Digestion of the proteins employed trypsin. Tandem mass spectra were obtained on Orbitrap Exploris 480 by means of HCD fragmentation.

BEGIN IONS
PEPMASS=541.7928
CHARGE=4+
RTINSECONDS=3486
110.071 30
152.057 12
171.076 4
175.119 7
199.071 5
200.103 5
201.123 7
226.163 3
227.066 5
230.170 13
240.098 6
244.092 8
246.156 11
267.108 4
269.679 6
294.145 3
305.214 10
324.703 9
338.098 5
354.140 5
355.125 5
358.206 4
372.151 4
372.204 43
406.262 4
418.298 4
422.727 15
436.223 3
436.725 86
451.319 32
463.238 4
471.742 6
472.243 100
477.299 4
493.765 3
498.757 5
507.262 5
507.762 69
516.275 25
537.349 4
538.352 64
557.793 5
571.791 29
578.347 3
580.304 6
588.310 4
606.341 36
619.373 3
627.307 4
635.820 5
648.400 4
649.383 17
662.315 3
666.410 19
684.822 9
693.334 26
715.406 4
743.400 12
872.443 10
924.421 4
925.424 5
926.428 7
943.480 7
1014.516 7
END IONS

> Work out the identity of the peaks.
y1 +K[TMTpro] at 451.319; y1++ at 226.163; y2 +S at 538.352; y2++ at 269.679; y3 +Q at 666.410; b1 +[TMTpro]-T at 406.262; b2 +A at 477.299; b3 +E at 606.341; b4 +H at 743.400; b4++ at 372.204; b5 +E at 872.443; b5++ at 436.725; b6 +A at 943.480; b6++ at 472.243; b7 +A at 1014.516; b7++ at 507.762; b8++ +Q at 571.791; b9++ +Q at 635.820; b10++ +D at 693.334; y3-H2O at 648.400; y3-NH3 at 649.383; y3-H2O++ at 324.703; b6-H2O++ at 463.238; b7-H2O++ at 498.757; b9-NH3++ at 627.307; b10-NH3++ at 684.822; a3 at 578.347; a4 at 715.406; int AQ at 200.103; int QD at 244.092; int EH at 267.108; int QQD at 372.151; imm(H) at 110.071; tag ion at 305.214

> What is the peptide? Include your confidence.
[TMTpro]-TAEHEAAQQDLQSK[TMTpro] - confident

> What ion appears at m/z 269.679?
For m/z 269.679, the assignment is y2++: the last 2 residues (SK), charge 2+.

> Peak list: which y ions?
y1, y2 and y3.

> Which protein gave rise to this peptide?
Kinectin (KTN1, Q86UP2), residues 508 to 521.

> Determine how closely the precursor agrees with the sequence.
Compared with the calculated m/z (541.7927), the error amounts to +0.2 ppm.